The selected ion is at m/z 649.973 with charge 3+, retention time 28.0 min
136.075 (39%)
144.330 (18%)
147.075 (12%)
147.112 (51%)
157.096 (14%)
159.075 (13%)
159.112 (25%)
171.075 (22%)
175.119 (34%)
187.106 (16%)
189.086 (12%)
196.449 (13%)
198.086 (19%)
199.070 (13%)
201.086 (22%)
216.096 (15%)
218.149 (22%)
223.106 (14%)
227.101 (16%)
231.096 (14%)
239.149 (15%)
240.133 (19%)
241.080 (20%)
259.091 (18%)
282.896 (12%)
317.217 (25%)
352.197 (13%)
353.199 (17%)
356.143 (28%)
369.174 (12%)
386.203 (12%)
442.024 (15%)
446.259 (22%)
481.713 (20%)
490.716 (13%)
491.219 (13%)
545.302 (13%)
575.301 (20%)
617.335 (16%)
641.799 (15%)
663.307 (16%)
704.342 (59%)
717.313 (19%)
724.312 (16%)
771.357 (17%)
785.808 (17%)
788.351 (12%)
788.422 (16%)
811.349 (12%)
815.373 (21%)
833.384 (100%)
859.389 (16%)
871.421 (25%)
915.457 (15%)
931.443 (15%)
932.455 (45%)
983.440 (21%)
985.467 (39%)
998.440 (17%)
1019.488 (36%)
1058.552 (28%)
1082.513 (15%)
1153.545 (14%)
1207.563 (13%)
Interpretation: QKEPEESTSVEEEEAVK
Confidence: almost certain
Runners-up: none
Modifications: none | Elemental formula: C80H130N20O36 | Calculated monoisotopic mass: 1946.8957 Da | Share of listed intensity explained: 41% | Organism: Sparus aurata
Peak labels: {"y1+": 147.112, "y3++": 159.112, "b2-H2O+": 239.149, "b2-NH3+": 240.133, "y3+": 317.217, "int(EPE)": 356.143, "b3-NH3+": 369.174, "b3+": 386.203, "y4+": 446.259, "y5+": 575.301, "y6+": 704.342, "b6-NH3+": 724.312, "b7-NH3+": 811.349, "y7-H2O+": 815.373, "y7+": 833.384, "y8+": 932.455, "b9-H2O+": 998.440, "y9+": 1019.488, "y11+": 1207.563}

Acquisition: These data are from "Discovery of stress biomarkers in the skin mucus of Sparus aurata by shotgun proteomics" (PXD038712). This one is from Sparus aurata. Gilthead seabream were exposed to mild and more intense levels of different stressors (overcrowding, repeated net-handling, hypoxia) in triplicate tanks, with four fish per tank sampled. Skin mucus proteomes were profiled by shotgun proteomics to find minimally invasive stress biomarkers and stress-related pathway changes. Proteolysis: trypsin. Analysis was carried out on Q Exactive.